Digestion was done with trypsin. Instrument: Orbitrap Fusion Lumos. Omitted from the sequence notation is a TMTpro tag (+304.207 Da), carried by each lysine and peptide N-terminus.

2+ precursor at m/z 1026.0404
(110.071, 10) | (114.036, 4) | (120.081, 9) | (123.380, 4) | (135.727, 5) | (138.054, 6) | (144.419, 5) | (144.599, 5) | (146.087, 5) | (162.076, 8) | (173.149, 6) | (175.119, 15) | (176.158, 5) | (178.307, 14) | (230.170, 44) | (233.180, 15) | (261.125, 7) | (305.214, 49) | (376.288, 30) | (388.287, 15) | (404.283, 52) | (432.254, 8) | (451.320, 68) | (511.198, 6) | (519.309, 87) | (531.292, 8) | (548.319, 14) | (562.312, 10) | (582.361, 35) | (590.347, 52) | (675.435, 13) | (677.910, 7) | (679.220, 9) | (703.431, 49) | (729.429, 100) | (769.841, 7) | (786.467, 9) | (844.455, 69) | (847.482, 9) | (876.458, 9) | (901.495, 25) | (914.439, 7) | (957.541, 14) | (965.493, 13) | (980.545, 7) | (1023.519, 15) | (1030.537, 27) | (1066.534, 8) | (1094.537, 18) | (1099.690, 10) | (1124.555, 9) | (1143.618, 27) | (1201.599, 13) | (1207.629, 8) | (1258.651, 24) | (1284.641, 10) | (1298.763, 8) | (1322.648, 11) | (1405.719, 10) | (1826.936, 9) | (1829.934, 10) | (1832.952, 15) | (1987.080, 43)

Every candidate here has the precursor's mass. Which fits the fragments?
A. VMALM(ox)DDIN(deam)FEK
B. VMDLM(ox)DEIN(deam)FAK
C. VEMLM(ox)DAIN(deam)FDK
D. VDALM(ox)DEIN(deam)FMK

Answer: D

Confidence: very strong, 99%
Fragment assignments: 451.320 [y1], 582.361 [y2], 729.429 [y3], 844.455 [y4], 957.541 [y5], 1201.599 [y7], 404.283 [b1], 519.309 [b2], 590.347 [b3], 703.431 [b4], 965.493 [b6], 1094.537 [b7], 1207.629 [b8], 1322.648 [b9], 1284.641 [y8-CH4SO], 786.467 [b5-CH4SO], 901.495 [b6-CH4SO], 1030.537 [b7-CH4SO], 1143.618 [b8-CH4SO], 1258.651 [b9-CH4SO], 1405.719 [b10-CH4SO], 376.288 [a1], 675.435 [a4], 1066.534 [a7], 261.125 [LM(ox) internal], 120.081 [imm. F], 305.214 [cleaved tag]